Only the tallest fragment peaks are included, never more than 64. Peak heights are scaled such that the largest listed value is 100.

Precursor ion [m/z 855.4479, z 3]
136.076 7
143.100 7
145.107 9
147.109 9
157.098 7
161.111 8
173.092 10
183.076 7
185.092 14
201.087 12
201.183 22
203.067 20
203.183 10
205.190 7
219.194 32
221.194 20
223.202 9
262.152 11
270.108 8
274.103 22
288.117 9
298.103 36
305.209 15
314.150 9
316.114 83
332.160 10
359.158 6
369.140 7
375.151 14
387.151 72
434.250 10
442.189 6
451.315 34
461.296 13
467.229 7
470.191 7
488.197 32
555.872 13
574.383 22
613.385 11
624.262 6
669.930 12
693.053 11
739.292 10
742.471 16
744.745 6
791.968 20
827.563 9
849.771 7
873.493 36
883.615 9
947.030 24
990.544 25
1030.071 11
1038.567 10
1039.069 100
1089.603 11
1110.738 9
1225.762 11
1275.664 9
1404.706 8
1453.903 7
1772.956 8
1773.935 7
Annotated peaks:
451.315  y1 +K[+304.2054]
883.615  y2 +K[+304.2054]
1110.738  y4 +NL
555.872  y4(2+)
1225.762  y5 +D
613.385  y5(2+)
669.930  y6(2+) +I
1453.903  y7 +D
791.968  y8(2+) +E
873.493  y9(2+) +Y
947.030  y10(2+) +F
990.544  y11(2+) +S
1039.069  y12(2+) +P
1089.603  y13(2+) +T
201.087  b2 +[+42.0106]-AS
316.114  b3 +D
387.151  b4 +A
488.197  b5 +T
1030.071  y12-H2O(2+)
183.076  b2-H2O
298.103  b3-H2O
369.140  b4-H2O
470.191  b5-H2O
173.092  a2
288.117  a3
849.771  p-NH3(3+)
157.098  internal PS-CO
185.092  internal PS
203.067  internal SD
274.103  internal SDA
314.150  internal PSF-H2O
332.160  internal PSF
375.151  internal SDAT
624.262  internal PSFYE
739.292  internal PSFYED
136.076  Imm-Y
305.209  whole tag
Peptide call: [+42.0106]-ASDATPSFYEDIDNLK[+304.2054]K[+304.2054] - high
Formula: C100[13C]14H178N26[15N]2O38
Calculated mass: 2563.3267 Da
Intensity explained: 71%
Backbone bonds with an ion: 14 of 16
Observed mass: 2563.322 Da
Order taken from the database: A1-S2, N14-L15

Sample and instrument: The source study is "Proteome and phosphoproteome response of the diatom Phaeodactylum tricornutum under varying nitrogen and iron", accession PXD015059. The sample analysed here came from Phaeodactylum tricornutum. Sample details: material: cells. The proteins underwent trypsin digestion. Spectra from LTQ Orbitrap Velos.